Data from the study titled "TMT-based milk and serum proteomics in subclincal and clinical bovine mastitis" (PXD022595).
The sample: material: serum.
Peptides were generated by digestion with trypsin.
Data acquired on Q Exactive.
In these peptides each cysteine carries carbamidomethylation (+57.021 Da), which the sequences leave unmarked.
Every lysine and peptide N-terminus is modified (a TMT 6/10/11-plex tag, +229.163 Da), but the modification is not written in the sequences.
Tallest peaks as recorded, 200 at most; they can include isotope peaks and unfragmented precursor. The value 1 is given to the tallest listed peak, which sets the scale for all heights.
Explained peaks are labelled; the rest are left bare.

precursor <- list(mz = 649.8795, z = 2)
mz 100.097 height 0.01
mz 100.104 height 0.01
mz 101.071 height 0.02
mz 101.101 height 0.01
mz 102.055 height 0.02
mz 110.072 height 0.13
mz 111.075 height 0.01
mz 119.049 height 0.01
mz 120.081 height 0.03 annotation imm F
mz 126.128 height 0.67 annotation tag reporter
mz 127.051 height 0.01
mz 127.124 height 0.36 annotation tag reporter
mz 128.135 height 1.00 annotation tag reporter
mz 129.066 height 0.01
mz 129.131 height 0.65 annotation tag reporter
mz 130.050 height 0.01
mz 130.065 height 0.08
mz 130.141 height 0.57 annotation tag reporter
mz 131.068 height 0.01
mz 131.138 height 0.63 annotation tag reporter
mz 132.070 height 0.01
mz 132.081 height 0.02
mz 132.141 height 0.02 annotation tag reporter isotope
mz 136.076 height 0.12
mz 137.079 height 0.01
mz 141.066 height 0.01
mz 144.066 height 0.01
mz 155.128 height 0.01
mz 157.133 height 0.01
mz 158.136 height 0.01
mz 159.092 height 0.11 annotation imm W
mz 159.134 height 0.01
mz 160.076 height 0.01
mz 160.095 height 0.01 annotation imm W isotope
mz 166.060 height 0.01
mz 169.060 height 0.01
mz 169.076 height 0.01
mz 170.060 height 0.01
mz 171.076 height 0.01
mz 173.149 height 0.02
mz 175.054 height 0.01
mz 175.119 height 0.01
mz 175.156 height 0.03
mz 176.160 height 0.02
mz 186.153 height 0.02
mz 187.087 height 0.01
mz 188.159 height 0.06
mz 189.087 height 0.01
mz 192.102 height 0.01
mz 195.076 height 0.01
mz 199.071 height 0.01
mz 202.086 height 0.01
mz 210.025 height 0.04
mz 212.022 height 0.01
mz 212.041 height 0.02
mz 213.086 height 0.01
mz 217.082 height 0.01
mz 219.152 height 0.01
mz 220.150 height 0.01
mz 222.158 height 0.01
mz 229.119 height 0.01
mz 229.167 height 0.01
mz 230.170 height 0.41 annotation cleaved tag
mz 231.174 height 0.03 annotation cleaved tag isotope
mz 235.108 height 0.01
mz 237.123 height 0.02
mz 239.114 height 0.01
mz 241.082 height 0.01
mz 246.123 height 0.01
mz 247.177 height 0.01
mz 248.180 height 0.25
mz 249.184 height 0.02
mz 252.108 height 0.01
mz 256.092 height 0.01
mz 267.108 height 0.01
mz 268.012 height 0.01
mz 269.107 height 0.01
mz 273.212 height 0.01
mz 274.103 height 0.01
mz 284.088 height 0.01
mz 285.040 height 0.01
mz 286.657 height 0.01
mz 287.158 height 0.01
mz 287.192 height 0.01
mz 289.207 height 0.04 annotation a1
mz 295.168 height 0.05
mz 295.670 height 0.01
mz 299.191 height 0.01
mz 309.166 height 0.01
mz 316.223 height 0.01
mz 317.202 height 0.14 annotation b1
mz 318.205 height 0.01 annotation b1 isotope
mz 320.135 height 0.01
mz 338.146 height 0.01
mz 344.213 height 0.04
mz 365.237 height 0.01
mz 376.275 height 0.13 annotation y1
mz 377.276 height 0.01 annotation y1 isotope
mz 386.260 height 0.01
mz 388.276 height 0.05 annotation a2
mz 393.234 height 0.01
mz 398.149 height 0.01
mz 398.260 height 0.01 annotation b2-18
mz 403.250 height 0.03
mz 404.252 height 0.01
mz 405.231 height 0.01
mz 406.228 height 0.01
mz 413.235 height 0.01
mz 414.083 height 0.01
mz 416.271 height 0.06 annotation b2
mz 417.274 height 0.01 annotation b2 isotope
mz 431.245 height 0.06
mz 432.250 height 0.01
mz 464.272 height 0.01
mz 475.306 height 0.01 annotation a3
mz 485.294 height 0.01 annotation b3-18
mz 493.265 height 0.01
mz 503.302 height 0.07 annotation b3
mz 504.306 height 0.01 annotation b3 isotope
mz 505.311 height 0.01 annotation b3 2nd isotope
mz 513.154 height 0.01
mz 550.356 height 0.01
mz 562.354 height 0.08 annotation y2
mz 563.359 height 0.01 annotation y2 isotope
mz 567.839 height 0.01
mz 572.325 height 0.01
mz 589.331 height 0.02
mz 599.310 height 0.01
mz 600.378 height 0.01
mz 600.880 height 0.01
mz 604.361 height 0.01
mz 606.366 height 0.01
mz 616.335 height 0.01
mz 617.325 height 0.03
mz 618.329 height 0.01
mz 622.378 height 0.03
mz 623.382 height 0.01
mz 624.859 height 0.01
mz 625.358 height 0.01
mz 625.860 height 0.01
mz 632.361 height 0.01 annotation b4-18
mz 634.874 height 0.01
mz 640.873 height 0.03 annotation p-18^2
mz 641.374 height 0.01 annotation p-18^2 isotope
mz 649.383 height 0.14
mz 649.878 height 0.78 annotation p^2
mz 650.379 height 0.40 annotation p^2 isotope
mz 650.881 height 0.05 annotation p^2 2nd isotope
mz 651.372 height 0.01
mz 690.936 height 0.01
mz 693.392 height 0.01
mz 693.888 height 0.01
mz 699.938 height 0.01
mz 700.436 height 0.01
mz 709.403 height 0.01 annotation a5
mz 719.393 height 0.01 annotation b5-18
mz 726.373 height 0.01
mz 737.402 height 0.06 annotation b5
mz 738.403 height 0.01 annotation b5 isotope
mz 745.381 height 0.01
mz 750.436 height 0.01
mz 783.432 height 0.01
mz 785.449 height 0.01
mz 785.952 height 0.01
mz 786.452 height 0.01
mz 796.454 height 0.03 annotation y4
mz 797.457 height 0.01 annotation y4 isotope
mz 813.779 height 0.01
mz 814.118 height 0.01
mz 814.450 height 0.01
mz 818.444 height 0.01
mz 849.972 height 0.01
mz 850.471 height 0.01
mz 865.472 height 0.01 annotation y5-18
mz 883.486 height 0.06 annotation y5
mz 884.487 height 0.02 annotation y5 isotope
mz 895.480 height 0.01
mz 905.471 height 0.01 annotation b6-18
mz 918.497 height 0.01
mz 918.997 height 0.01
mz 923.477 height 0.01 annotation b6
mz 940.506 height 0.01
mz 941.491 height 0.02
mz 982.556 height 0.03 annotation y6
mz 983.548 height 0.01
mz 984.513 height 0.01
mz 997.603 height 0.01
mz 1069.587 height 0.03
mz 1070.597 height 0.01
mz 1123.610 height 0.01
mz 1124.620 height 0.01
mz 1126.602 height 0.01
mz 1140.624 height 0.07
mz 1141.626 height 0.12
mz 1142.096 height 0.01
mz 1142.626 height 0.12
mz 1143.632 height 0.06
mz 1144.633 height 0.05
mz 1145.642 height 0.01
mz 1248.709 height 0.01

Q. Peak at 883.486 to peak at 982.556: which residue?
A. That is a gap of 99.070, so it matches valine (V) (residue mass 99.068).

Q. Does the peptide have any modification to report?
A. No, there is none to report.

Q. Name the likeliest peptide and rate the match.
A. SVSFSWK [0.95]

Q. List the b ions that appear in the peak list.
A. b1, b2, b3, b5 and b6.

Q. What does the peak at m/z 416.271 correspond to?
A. At m/z 416.271: b2, corresponding to the first 2 residues (SV), charge 1+.

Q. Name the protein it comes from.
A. Ig-like domain-containing protein (G5E5T5), residues 90 to 96; the same sequence is also encoded elsewhere (other genes: 3).

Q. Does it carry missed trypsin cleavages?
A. Missed sites: 0.